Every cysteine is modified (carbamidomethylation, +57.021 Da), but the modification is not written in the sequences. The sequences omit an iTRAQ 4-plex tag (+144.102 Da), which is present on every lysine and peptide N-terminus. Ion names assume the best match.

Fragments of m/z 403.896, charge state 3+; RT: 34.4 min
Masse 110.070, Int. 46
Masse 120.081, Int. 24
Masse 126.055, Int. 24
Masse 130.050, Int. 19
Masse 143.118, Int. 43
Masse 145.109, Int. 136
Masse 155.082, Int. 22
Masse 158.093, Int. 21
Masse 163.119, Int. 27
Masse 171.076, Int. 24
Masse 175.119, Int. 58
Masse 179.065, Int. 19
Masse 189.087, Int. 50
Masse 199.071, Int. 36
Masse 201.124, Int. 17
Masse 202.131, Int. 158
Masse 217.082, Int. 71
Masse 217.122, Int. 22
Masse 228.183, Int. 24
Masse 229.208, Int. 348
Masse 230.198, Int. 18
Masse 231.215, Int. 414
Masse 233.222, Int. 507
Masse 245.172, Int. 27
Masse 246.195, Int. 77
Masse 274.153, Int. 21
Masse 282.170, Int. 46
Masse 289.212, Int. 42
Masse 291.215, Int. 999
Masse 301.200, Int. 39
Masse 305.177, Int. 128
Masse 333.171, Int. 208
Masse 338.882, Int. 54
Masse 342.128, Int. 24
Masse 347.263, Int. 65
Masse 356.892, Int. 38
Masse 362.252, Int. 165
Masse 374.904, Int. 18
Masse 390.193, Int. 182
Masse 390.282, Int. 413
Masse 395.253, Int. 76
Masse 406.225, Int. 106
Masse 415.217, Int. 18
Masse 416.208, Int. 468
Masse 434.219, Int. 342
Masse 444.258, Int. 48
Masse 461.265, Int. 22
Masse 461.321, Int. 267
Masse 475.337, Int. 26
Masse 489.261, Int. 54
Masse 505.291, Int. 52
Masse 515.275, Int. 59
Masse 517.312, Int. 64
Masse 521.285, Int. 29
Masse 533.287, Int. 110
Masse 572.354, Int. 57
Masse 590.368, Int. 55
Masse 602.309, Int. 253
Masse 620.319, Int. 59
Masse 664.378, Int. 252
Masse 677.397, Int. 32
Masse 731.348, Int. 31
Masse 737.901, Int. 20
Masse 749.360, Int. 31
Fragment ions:
291.215	y1 +K
390.282	y2 +V
461.321	y3 +A
590.368	y4 +E
677.397	y5 +S
202.131	b1 +G
333.171	b2 +M
434.219	b3 +T
533.287	b4 +V
620.319	b5 +S
749.360	b6 +E
572.354	y4-H2O
416.208	b3-H2O
515.275	b4-H2O
602.309	b5-H2O
731.348	b6-H2O
305.177	a2
406.225	a3
505.291	a4
189.087	internal SE-CO
199.071	internal SE-H2O
201.124	internal TV
217.082	internal SE
145.109	tag ion
Plausible peptides:
1. GMTVSEAVK - 99%
Mods: only the fixed ones
Formula: C46[13C]6H92N12[15N]2O16S
Calculated monoisotopic mass: 1208.6678 Da
Bonds covered: 8 of 8
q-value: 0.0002
Observed mass: 1208.666 Da
Residues whose order the peaks leave open: none

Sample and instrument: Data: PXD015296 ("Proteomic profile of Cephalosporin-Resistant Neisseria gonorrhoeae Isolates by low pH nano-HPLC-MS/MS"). The biological material was derived from Neisseria gonorrhoeae. Cells grown 20 h on GC agar, lysed in urea/SDS with sonication, reduced, alkylated, acetone-precipitated, trypsin-digested, iTRAQ 4plex labelled and pooled; high-pH RP fractionation into 12 fractions; nano-LC C18 on Q Exactive. The sample: material: cells; medium: GC agar; time: 20 h growth; extract: whole-cell lysate, tryptic peptides; itraq channels: reference strain ATCC 49226 (114) and three cephalosporin-resistant clinical isolates (115, 116, 117). The sample was digested using trypsin. Analysis was carried out on Q Exactive.